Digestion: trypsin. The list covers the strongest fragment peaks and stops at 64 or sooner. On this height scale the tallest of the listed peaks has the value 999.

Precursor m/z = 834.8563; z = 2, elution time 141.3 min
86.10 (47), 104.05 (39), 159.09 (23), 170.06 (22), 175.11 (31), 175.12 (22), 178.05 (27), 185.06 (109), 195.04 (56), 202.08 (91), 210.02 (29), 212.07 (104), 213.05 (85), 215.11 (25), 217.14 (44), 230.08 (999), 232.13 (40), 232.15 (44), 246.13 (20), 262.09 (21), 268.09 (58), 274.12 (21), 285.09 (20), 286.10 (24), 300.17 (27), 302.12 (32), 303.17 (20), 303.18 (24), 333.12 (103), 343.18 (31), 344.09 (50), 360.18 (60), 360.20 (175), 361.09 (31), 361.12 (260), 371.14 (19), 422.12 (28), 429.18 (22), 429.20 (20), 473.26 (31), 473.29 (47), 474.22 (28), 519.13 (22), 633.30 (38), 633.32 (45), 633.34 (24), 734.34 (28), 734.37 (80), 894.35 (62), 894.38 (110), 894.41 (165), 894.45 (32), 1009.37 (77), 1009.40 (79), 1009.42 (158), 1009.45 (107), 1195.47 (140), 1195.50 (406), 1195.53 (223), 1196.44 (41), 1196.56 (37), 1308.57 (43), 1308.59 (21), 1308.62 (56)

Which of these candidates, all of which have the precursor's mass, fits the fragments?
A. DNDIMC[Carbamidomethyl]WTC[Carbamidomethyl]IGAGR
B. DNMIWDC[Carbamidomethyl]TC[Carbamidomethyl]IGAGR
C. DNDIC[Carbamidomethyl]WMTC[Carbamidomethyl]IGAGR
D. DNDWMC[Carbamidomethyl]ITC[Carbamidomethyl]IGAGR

B, that is, DNMIWDC[Carbamidomethyl]TC[Carbamidomethyl]IGAGR. How many b and y ions match? 9 for A, 15 for B, 9 for C and 9 for D.

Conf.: 0.99
Fragment assignments:
175.11 → y1 +R
232.15 → y2 +G
303.18 → y3 +A
360.20 → y4 +G
473.29 → y5 +I
633.32 → y6 +C[Carbamidomethyl]
734.37 → y7 +T
894.38 → y8 +C[Carbamidomethyl]
1009.42 → y9 +D
1195.50 → y10 +W
1308.59 → y11 +I
230.08 → b2 +DN
361.12 → b3 +M
474.22 → b4 +I
1196.44 → b9
215.11 → y2-NH3
343.18 → y4-NH3
212.07 → b2-H2O
213.05 → b2-NH3
344.09 → b3-NH3
202.08 → a2
333.12 → a3
262.09 → C[Carbamidomethyl]T internal
274.12 → WD-CO internal
300.17 → IW internal
302.12 → WD internal
422.12 → C[Carbamidomethyl]TC[Carbamidomethyl] internal
86.10 → Imm-L/I
104.05 → Imm-M